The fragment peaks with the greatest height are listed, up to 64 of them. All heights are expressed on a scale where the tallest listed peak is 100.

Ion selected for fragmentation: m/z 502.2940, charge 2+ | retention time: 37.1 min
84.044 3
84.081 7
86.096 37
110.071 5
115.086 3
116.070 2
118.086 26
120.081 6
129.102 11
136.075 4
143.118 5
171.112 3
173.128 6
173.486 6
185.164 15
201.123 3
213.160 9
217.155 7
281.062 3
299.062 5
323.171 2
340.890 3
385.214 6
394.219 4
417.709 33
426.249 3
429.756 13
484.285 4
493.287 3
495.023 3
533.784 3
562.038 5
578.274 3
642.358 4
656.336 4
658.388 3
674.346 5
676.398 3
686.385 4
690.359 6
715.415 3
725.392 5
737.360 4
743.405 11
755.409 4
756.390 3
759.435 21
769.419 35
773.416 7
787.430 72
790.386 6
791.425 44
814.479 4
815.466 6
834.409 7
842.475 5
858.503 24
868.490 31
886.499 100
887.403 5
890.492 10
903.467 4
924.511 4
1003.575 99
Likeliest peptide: IVDRTTTVV - secure
Formula: C43H78N12O15
Calculated mass: 1002.5710 Da
Share of listed intensity explained: 72%
Cleavages seen: 7 of 8
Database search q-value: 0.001
Source protein: Neutral amino acid transporter A (SLC1A4, P43007)
Taxon: Homo sapiens
Precursor neutral mass: 1002.573 Da
Order not shown by the fragments: none
Matched peaks: immonium L/I (86.096), y1 (118.086), internal-TV-CO (173.128), a2 (185.164), internal-TV (201.123), b2 (213.160), y2 (217.155), b7-H2O(2+) (385.214), b7(2+) (394.219), b4 (484.285), parent-H2O(2+) (493.287), y6-H2O (658.388), y6 (676.398), b6 (686.385), a7 (759.435), b7-H2O (769.419), y7-H2O (773.416), b7 (787.430), y7 (791.425), a8 (858.503), b8-H2O (868.490), b8 (886.499), y8 (890.492), parent (1003.575)

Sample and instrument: Source organism: Homo sapiens. Sample details: run type: fraction series; strain: SK-N-MC expressing HLA-A*02:01; material: cells; health: Ewing sarcoma; treatment: untreated; extract: HLA class I peptides (bb7.2 immunoprecipitation); fraction: 2. Peptides analyzed as is, no protease digest. What were the spectra measured on? Orbitrap Fusion.